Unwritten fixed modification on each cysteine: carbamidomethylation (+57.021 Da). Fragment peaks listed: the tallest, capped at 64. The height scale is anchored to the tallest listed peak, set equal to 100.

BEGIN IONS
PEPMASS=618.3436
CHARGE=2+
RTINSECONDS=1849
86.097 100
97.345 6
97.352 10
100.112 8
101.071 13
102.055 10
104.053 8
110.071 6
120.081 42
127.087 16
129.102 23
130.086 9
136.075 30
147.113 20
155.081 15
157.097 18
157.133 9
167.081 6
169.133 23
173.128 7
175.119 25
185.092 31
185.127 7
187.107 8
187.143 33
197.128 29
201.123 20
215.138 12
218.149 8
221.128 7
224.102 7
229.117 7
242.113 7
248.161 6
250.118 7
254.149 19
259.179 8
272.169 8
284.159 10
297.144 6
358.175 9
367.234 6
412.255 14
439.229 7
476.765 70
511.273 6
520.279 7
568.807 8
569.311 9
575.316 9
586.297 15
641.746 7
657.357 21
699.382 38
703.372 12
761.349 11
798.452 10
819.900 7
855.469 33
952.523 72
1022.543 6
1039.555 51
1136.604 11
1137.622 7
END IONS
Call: VPSPGVLFTYR
P(correct): 99%
Could also be: none found
Intensity explained: 68%
Bonds covered: 9 of 10
Protein match: Plexin-B2 (PLXNB2, A0A8C0SRY6)
Location: 1084-1094
Taxon: Canis lupus
Precursor neutral mass: 1234.673 Da
Order taken from the database: T9-Y10
Ions assigned:
* 86.097 = L/I immonium
* 952.523 = y8
* 476.765 = y8(2+)
* 1039.555 = y9
* 120.081 = F immonium
* 699.382 = y5
* 855.469 = y7
* 185.092 = PS internal
* 136.075 = Y immonium
* 197.128 = b2
* 175.119 = y1
* 129.102 = GV-28 internal
* 169.133 = a2
* 254.149 = PGV internal
* 157.097 = GV internal
* 127.087 = PG-28 internal
* 155.081 = PG internal
* 586.297 = y4
* 1136.604 = y10
* 798.452 = y6
* 284.159 = b3
* 569.311 = y10(2+)+i
* 568.807 = y10(2+)
* 520.279 = y9(2+)
* 439.229 = y3
* 224.102 = SPG-18 internal
* 242.113 = SPG internal
* 367.234 = PGVL internal
* 167.081 = PS-18 internal
* 511.273 = y9-18(2+)

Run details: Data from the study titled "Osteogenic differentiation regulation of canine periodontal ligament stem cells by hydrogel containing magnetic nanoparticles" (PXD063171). In terms of species, the sample is from Canis lupus lupus. Sample conditions: material: periodontal ligament stem cells. Proteolytic enzyme: trypsin. The instrument in this experiment was Q Exactive.